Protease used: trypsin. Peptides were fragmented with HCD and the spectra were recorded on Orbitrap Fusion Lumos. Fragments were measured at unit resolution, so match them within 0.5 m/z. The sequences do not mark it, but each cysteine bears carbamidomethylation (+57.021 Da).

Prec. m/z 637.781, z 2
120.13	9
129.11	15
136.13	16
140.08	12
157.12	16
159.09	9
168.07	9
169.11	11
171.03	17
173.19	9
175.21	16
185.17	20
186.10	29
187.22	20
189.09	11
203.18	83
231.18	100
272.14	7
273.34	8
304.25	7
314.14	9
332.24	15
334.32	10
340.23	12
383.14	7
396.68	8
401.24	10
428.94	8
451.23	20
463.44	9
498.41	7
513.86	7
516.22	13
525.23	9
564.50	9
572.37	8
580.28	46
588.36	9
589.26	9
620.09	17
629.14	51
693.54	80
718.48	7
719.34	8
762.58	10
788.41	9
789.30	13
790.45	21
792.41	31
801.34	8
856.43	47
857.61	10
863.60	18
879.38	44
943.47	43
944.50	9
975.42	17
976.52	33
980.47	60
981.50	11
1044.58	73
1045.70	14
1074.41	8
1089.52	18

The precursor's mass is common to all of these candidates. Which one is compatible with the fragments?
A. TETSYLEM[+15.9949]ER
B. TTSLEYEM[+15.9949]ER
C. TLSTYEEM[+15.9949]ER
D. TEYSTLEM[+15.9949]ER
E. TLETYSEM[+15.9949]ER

Answer: A (TETSYLEM[+15.9949]ER).

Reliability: confident
Marked peaks: 231.18 (b2) | 203.18 (a2) | 693.54 (y5) | 1044.58 (y8) | 629.14 (p-H2O^2) | 856.43 (y6) | 580.28 (y4) | 943.47 (y7) | 451.23 (y3) | 175.21 (y1) | 136.13 (imm Y) | 157.12 (y1-H2O) | 332.24 (b3) | 1045.70 (y8 M+1) | 401.24 (b4-H2O) | 857.61 (y6 M+1) | 944.50 (y7 M+1) | 314.14 (b3-H2O) | 428.94 (y6^2) | 513.86 (y8-H2O^2)